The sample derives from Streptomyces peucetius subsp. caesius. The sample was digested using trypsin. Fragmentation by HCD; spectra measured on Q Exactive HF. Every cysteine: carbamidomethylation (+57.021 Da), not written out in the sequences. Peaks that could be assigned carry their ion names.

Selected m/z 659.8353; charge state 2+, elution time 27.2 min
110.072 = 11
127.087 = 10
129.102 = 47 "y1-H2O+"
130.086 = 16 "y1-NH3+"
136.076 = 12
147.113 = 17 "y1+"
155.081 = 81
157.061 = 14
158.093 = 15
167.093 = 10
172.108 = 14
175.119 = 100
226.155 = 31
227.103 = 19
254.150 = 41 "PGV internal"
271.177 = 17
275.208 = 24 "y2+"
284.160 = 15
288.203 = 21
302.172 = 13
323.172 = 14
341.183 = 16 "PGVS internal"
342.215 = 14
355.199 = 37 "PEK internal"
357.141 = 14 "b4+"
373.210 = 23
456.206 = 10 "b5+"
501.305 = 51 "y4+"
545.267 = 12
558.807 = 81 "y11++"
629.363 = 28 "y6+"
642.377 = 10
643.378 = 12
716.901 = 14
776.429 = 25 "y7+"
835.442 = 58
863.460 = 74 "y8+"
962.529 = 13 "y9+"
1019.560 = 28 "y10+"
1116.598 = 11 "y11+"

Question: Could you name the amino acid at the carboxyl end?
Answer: Lysine (K).

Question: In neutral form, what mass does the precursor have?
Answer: Neutral mass: 1317.656 Da; formula: (m/z − 1.00728) × 2.

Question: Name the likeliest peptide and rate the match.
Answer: SDPGVSFGAPEKK
Estimated probability: 99%
Other contenders: none found

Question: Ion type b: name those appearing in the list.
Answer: b4 and b5.

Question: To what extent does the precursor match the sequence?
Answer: theoretical_mz=659.8355; error=-0.3 ppm.

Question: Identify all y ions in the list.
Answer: y1, y2, y4, y6, y7, y8, y9, y10 and y11.

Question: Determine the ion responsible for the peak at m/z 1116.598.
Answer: The identity of the m/z 1116.598 peak is y11+: the last 11 residues (PGVSFGAPEKK), charge 1+.